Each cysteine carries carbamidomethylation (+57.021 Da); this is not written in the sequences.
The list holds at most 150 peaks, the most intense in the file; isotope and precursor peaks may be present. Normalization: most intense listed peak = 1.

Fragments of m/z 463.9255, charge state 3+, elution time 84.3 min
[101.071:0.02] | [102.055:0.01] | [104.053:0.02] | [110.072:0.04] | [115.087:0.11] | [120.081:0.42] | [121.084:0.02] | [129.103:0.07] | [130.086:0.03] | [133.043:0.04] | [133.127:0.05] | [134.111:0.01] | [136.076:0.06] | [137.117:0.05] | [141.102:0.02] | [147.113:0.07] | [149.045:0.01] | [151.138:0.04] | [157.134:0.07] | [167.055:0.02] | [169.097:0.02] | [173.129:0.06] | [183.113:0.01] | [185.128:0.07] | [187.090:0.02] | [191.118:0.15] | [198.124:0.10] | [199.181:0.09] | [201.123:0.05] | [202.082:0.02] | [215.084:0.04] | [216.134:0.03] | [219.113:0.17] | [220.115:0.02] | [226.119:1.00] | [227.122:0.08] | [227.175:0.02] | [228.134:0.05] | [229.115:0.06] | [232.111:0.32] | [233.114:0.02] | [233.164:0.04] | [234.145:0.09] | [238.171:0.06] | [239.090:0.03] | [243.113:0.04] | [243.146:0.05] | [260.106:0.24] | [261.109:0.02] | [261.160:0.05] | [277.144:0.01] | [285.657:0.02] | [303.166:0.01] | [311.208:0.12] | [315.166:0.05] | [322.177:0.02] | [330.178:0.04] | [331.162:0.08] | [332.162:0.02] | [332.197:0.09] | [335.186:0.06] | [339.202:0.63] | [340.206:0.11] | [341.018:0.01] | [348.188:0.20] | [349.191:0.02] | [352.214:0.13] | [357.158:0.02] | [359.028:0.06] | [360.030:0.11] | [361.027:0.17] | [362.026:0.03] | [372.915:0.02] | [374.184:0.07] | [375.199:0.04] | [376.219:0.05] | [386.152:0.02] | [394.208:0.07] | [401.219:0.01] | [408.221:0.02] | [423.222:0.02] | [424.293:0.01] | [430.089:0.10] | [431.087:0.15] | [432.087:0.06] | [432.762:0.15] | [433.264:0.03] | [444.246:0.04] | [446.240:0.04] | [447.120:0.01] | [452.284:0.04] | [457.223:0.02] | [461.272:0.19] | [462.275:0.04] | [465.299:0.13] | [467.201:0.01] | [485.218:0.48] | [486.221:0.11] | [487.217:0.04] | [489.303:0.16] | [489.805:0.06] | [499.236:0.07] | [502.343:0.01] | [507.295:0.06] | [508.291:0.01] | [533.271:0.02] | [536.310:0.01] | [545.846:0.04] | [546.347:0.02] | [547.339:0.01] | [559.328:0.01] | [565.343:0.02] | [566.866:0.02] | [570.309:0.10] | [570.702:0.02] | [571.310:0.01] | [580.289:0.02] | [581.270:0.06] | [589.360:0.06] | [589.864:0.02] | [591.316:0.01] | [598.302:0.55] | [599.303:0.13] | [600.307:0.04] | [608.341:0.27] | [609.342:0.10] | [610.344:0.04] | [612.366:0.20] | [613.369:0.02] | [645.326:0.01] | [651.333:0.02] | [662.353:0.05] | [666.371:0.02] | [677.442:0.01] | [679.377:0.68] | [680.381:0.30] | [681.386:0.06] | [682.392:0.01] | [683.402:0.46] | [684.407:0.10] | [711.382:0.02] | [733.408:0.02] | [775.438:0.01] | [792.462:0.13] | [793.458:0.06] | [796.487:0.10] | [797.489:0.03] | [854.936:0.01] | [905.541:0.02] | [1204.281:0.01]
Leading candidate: CVPQIIAFLNSK [99%]
Modifications: only the fixed ones
Elemental formula: C63H104N16O17S
Calculated mass: 1388.7486 Da
Precursor mass error: +4.4 ppm
Intensity explained: 50%
Protein: E3 UFM1-protein ligase 1 (UFL1, O94874)
Residues: 708-719
Precursor neutral mass: 1388.755 Da
What each peak is:
* 679.38 = y6
* 339.20 = internal PQI
* 598.30 = b5
* 485.22 = b4
* 120.08 = imm. F
* 232.11 = a2
* 680.38 = y6+i
* 608.34 = y5
* 260.11 = b2
* 348.19 = y3
* 461.27 = y4
* 599.30 = b5+i
* 792.46 = y7
* 340.21 = internal PQI+i
* 486.22 = b4+i
* 609.34 = y5+i
* 570.31 = a5
* 234.15 = y2
* 332.20 = internal IAF
* 331.16 = y3-NH3
* 129.10 = y1-H2O
* 147.11 = y1
* 681.39 = y6+2i
* 581.27 = b5-NH3
* 793.46 = y7+i
* 315.17 = internal LNS
* 662.35 = y6-NH3
* 452.28 = internal PQII
* 600.31 = b5+2i
* 446.24 = internal AFLN
* 133.04 = a1
* 330.18 = y3-H2O
* 462.28 = y4+i
* 610.34 = y5+2i
* 444.25 = y4-NH3
* 130.09 = y1-NH3
* 216.13 = y2-H2O
* 101.07 = imm. Q
* 332.16 = y3-NH3+i
* 233.11 = a2+i
* 349.19 = y3+i
* 457.22 = a4
* 357.16 = b3
* 711.38 = b6
* 261.11 = b2+i
* 905.54 = y8
* 121.08 = imm. F+i
* 580.29 = b5-H2O
* 571.31 = a5+i
* 591.32 = y5-NH3
* 682.39 = y6+3i
* 775.44 = y7-NH3

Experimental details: The specimen is from Homo sapiens. Experimental condition: extract: whole proteome; method: triplex SILAC (light/medium/heavy), basic reversed-phase fractionation, Q Exactive; silac mix: light DMSO, medium lenalidomide 1 uM, heavy lenalidomide 10 uM; fraction: 09. Cleavage enzyme: trypsin. Acquired with HCD fragmentation.